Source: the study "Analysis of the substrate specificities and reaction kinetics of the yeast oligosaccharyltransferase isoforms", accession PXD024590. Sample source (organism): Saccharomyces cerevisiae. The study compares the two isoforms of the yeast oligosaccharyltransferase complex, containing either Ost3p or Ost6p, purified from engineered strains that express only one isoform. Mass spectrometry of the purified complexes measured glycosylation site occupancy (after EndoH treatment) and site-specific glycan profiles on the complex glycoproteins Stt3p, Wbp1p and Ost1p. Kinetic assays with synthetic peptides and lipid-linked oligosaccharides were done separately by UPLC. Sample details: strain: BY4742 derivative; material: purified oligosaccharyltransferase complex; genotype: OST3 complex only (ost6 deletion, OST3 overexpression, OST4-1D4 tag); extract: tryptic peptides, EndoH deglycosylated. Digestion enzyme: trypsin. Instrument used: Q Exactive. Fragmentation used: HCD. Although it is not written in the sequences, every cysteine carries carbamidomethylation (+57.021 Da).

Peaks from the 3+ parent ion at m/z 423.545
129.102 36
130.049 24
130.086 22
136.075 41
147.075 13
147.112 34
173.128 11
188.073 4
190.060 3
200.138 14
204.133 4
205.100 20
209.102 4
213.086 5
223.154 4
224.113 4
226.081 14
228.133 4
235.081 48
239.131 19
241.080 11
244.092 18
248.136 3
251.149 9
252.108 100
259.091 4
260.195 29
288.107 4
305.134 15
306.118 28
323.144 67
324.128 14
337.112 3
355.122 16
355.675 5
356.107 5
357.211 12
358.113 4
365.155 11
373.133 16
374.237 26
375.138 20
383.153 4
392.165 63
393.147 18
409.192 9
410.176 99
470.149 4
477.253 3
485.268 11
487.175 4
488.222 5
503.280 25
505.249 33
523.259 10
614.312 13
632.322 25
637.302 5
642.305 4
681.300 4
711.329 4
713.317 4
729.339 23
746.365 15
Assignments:
y1-H2O: 129.10
y1-NH3: 130.09
y1: 147.11
IN-CO internal: 200.14
HA internal: 209.10
a2: 224.11
NE-H2O internal: 226.08
IN internal: 228.13
b2-NH3: 235.08
EE-H2O internal: 241.08
NE internal: 244.09
b2: 252.11
EE internal: 259.09
y2: 260.20
b3-H2O: 305.13
b3-NH3: 306.12
b3: 323.14
NEE-H2O internal: 355.12
y3-NH3: 357.21
NEE internal: 373.13
y3: 374.24
b4-H2O: 392.17
b4-NH3: 393.15
b4: 410.18
y4-H2O: 485.27
NEEN internal: 487.18
y4: 503.28
b5-H2O: 505.25
b5: 523.26
y5-H2O: 614.31
y5: 632.32
b6: 637.30
y6-NH3: 729.34
y6: 746.37
Putative peptide: NHASINEENLK (confidence 99%)
Modifications: none; Molecular formula: C52H85N17O20; Calculated mass: 1267.6157 Da; Explained intensity: 76%; Backbone bonds with an ion: 9 of 10; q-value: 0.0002; Protein match: Putative zinc metalloproteinase YIL108W (YIL108W, P40483); Location: 597-607; Precursor neutral mass: 1267.613 Da; Order not fixed by the main ion series: N1-H2